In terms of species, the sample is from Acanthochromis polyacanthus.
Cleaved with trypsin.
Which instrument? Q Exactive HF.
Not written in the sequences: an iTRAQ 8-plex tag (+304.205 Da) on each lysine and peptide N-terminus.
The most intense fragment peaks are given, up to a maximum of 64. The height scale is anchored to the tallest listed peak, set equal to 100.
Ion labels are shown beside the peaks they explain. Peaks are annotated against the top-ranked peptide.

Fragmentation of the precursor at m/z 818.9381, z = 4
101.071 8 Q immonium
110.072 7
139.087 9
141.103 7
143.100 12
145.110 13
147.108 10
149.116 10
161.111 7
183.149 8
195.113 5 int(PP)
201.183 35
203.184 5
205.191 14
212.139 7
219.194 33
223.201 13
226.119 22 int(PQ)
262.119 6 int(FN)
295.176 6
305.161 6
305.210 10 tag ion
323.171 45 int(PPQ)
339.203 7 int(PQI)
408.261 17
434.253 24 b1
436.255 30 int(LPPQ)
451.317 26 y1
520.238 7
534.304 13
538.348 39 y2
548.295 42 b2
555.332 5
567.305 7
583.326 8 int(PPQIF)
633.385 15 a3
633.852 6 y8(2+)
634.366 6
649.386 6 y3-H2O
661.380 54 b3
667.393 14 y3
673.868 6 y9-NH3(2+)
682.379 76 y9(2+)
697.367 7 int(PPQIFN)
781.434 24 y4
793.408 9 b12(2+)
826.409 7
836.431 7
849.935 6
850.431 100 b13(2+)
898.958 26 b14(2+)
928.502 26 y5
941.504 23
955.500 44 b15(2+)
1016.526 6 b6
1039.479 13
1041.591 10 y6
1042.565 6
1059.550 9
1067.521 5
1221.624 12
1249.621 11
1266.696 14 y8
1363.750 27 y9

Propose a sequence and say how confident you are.
* ENIPEESRPATGNPLPPQIFNESK	99%

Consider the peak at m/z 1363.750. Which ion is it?
The ion y9 gives the peak at m/z 1363.750; it corresponds to the last 9 residues (PPQIFNESK), charge 1+.

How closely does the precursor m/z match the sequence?
Against the calculated m/z of 818.9397, the error is -2.0 ppm.

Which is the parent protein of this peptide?
SH3 domain-binding glutamic acid-rich-like protein (A0A3Q1G8D7), residues 51 to 74.

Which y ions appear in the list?
y1, y2, y3, y4, y5, y6, y8 and y9.